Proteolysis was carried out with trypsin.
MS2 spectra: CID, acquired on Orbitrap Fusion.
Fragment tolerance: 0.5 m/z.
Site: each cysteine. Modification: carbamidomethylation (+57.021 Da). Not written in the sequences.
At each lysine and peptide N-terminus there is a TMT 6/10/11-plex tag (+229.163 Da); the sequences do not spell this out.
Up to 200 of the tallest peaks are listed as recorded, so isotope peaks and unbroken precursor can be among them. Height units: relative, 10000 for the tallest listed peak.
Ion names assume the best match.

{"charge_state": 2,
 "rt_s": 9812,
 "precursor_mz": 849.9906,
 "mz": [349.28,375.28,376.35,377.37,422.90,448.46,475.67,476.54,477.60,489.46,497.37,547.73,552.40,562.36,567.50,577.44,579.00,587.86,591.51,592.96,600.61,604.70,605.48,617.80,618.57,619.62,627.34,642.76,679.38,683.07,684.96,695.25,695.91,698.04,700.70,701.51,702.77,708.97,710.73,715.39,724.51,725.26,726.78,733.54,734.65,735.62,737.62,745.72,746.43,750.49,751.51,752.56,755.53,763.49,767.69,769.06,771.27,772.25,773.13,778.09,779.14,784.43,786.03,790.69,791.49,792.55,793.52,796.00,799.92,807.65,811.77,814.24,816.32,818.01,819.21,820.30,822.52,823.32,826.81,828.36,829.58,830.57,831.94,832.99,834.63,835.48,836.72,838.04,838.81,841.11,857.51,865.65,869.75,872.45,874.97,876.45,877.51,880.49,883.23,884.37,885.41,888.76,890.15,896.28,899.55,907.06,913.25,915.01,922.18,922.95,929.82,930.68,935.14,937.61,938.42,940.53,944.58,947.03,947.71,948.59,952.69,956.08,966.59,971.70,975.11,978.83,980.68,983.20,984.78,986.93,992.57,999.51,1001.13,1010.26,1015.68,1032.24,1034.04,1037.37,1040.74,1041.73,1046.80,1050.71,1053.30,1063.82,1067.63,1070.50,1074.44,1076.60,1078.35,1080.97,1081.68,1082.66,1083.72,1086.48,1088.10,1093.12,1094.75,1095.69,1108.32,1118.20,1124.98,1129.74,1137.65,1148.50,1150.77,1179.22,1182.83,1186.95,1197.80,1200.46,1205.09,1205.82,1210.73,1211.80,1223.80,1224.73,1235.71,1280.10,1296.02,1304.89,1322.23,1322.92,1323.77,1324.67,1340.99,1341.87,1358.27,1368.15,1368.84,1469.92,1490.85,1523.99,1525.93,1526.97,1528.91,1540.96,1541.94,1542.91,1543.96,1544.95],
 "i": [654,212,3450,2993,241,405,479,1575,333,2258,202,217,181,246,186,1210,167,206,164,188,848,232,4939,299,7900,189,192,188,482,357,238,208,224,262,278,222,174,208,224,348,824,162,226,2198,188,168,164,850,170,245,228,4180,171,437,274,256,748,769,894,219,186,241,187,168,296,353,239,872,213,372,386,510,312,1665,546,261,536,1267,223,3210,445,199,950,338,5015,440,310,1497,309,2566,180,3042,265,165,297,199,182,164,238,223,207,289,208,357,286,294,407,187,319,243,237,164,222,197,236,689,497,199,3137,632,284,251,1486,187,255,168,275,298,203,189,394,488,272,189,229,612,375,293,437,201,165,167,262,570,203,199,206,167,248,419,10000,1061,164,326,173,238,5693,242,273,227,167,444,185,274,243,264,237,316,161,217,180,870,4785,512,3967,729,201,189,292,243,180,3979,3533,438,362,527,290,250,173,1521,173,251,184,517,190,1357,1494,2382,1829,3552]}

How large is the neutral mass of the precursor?
The calculation (m/z − 1.00728) × 2 returns 1697.967 Da.

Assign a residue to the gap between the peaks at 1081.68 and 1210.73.
A gap of 129.05 fits glutamate (E), residue mass 129.04.

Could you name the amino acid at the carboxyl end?
K = lysine.

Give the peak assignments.
a1 349.28 | y1 376.35 | b1 377.37 | a2 448.46 | b2 476.54 | b2 M+1 477.60 | y2 489.46 | a3 577.44 | y3-H2O 600.61 | b3 605.48 | y3 618.57 | y3 M+1 619.62 | a4 724.51 | y4 733.54 | y4 M+1 734.65 | b4 752.56 | y5 834.63 | y5 M+1 835.48 | p-H2O^2 841.11 | b5 865.65 | y6 947.71 | b6 966.59 | b7 1081.68 | b7 M+1 1082.66 | y7 1094.75 | y7 M+1 1095.69 | y8-H2O 1205.82 | b8 1210.73 | b8 M+1 1211.80 | y8 1223.80 | y8 M+1 1224.73 | y9-H2O 1304.89 | y9 1322.92

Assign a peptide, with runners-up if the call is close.
  FVEFLTDEIK, probability 99%

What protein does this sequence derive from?
Complement component 1 Q subcomponent-binding protein, mitochondrial (C1qbp, O35658), residues 79 to 88.

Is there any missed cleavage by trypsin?
Missed cleavages: none.

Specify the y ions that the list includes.
y1, y2, y3, y4, y5, y6, y7, y8 and y9.

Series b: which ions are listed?
b1, b2, b3, b4, b5, b6, b7 and b8.